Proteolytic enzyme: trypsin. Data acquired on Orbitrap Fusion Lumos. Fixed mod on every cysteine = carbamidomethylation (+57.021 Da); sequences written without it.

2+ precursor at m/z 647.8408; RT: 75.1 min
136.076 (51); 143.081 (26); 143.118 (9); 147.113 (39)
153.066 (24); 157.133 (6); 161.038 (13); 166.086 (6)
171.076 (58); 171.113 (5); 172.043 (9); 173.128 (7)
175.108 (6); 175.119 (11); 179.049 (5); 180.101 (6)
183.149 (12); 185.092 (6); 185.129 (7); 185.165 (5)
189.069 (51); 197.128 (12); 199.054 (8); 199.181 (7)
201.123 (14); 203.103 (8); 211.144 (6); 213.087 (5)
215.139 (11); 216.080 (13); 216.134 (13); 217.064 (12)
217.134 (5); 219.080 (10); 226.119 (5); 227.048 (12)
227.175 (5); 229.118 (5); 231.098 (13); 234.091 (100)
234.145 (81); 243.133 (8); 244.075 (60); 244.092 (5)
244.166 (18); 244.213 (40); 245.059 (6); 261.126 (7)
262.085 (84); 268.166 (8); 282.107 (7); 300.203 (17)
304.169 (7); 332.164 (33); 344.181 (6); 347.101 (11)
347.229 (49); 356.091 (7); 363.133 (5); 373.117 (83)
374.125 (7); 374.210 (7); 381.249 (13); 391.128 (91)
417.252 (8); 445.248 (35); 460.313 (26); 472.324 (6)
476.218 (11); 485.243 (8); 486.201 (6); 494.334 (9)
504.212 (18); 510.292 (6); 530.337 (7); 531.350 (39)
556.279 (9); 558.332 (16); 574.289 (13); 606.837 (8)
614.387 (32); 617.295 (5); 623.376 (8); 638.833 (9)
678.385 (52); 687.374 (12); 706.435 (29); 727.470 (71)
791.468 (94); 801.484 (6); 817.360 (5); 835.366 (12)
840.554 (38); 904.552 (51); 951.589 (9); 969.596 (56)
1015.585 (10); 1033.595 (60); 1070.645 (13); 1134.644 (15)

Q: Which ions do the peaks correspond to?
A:
147.113 → y1
234.145 → y2
347.229 → y3
460.313 → y4
531.350 → y5
678.385 → y6
791.468 → y7
904.552 → y8
1033.595 → y9
1134.644 → y10
262.085 → b2
391.128 → b3
504.212 → b4
617.295 → b5
835.366 → b7
216.134 → y2-H2O
614.387 → y6-CH4SO
727.470 → y7-CH4SO
840.554 → y8-CH4SO
969.596 → y9-CH4SO
1015.585 → y9-H2O
1070.645 → y10-CH4SO
244.075 → b2-H2O
373.117 → b3-H2O
486.201 → b4-H2O
817.360 → b7-H2O
234.091 → a2
363.133 → a3
476.218 → a4
638.833 → parent-H2O^2+
157.133 → int AL-CO
173.128 → int LS-CO
185.129 → int AL
199.181 → int IL-CO
201.123 → int LS
203.103 → int TE-CO
213.087 → int TE-H2O
215.139 → int EI-CO
219.080 → int M[+15.9949]A
227.175 → int IL
231.098 → int TE
243.133 → int EI
261.126 → int LM[+15.9949]
332.164 → int LM[+15.9949]A
344.181 → int TEI
374.210 → int ILM[+15.9949]
445.248 → int ILM[+15.9949]A

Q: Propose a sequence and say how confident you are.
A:
1) CTEILM[+15.9949]ALLSK 99%